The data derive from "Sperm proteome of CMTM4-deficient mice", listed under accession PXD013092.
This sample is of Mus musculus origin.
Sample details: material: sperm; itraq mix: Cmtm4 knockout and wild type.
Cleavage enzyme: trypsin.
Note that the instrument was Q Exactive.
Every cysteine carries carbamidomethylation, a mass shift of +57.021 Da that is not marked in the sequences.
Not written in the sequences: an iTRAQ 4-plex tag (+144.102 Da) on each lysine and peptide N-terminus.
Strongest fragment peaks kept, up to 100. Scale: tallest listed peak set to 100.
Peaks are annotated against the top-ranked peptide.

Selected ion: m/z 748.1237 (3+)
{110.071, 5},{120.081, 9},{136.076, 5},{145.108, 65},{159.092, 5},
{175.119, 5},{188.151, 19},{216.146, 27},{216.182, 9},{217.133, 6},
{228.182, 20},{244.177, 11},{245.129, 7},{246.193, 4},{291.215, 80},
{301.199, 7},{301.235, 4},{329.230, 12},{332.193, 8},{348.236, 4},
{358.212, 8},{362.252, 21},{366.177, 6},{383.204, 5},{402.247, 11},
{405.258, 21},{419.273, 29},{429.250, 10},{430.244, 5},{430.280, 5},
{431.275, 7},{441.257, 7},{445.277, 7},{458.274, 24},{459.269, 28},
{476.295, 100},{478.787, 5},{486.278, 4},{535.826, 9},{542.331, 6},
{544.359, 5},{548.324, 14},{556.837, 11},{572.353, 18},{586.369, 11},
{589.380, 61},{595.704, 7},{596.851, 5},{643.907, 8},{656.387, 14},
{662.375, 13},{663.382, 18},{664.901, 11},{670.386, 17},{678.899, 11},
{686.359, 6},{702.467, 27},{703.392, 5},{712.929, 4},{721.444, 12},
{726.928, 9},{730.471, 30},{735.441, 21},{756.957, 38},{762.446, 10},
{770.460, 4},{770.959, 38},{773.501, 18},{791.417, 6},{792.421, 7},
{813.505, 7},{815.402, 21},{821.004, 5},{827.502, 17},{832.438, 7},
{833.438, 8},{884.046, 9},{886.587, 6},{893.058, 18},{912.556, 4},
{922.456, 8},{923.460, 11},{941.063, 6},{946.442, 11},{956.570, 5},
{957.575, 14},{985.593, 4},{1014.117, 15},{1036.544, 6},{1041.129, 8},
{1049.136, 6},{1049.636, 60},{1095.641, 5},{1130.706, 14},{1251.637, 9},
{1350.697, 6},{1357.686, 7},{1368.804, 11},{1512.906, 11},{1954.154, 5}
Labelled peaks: imm. F = 120.081; intact tag = 145.108; a(1)+ = 188.151; b(1)+ = 216.146; int. PF-CO = 217.133; int. PF = 245.129; y(1)+ = 291.215; a(2)+ = 301.235; b(2)+ = 329.230; int. PFL = 358.212; y(2)+ = 362.252; int. PER = 383.204; y(3)-NH3+ = 402.247; b(5)-H2O++ = 405.258; y(3)+ = 419.273; int. PFLA = 429.250; a(3)+ = 430.280; b(3)+ = 458.274; y(4)-NH3+ = 459.269; y(4)+ = 476.295; b(6)++ = 478.787; int. PFLAI = 542.331; b(7)-NH3++ = 548.324; b(7)++ = 556.837; y(5)-NH3+ = 572.353; y(5)+ = 589.380; y(14)+++ = 595.704; b(8)-NH3++ = 596.851; y(11)++ = 643.907; b(9)-NH3++ = 670.386; b(9)++ = 678.899; y(6)+ = 702.467; b(10)-NH3++ = 726.928; b(4)+ = 730.471; b(10)++ = 735.441; y(13)++ = 756.957; b(11)-NH3++ = 762.446; b(11)++ = 770.959; y(7)+ = 773.501; b(12)++ = 827.502; b(13)++ = 884.046; y(8)+ = 886.587; y(14)++ = 893.058; b(14)++ = 912.556; b(15)++ = 941.063; b(6)+ = 956.570; y(15)++ = 957.575; y(16)++ = 1014.117; b(7)-NH3+ = 1095.641; y(10)+ = 1130.706; y(13)+ = 1512.906
Best match: ALEKPERPFLAILGGAK
Chance of being right: 0.99
Calculated mass: 2241.3574 Da | Share of listed intensity explained: 68% | Bonds covered: 14 of 16 | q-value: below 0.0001 | Source protein: Phosphoglycerate kinase 2 (Pgk2, P09041) | Order not fixed by the main ion series: P5-E6, P8-F9